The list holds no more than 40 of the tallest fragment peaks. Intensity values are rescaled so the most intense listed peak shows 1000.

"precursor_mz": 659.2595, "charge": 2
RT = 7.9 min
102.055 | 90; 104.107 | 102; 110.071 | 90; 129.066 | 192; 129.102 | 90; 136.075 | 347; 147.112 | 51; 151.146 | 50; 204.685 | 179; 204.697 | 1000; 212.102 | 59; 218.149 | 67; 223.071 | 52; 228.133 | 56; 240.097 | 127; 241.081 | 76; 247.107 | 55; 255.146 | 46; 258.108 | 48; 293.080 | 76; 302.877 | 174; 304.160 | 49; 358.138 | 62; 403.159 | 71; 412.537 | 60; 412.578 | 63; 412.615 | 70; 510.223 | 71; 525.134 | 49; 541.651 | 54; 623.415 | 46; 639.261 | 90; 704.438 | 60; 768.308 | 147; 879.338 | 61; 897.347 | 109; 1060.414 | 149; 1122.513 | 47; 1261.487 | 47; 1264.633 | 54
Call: EQYEEEM[+31.9898]EAK - 90%
Modified residues: dioxidation on M7 | Molecular formula: C53H80N12O25S | Theoretical neutral mass: 1316.5078 Da | Precursor error: -2.6 ppm | Explained intensity: 36% | Protein's organism: Mus musculus | Residues whose order the peaks leave open: E1-Q2, M7-E8
Annotation:
102.055 | 90 "a1"; 104.107 | 102 "none"; 110.071 | 90 "none"; 129.066 | 192 "none"; 129.102 | 90 "y1-H2O"; 136.075 | 347 "imm Y"; 147.112 | 51 "y1"; 151.146 | 50 "none"; 204.685 | 179 "none"; 204.697 | 1000 "none"; 212.102 | 59 "none"; 218.149 | 67 "y2"; 223.071 | 52 "none"; 228.133 | 56 "none"; 240.097 | 127 "b2-H2O"; 241.081 | 76 "b2-NH3"; 247.107 | 55 "none"; 255.146 | 46 "none"; 258.108 | 48 "b2"; 293.080 | 76 "none"; 302.877 | 174 "none"; 304.160 | 49 "none"; 358.138 | 62 "none"; 403.159 | 71 "b3-H2O"; 412.537 | 60 "none"; 412.578 | 63 "none"; 412.615 | 70 "none"; 510.223 | 71 "y4"; 525.134 | 49 "none"; 541.651 | 54 "none"; 623.415 | 46 "none"; 639.261 | 90 "y5"; 704.438 | 60 "none"; 768.308 | 147 "y6"; 879.338 | 61 "y7-H2O"; 897.347 | 109 "y7"; 1060.414 | 149 "y8"; 1122.513 | 47 "none"; 1261.487 | 47 "none"; 1264.633 | 54 "none"

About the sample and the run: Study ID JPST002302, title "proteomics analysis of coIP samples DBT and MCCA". The sample was obtained from Mus musculus. Experimental condition: treatment: anti-MCCA antibody pull-down. Enzyme: trypsin. For these measurements the instrument was Q Exactive and fragmentation was done by HCD.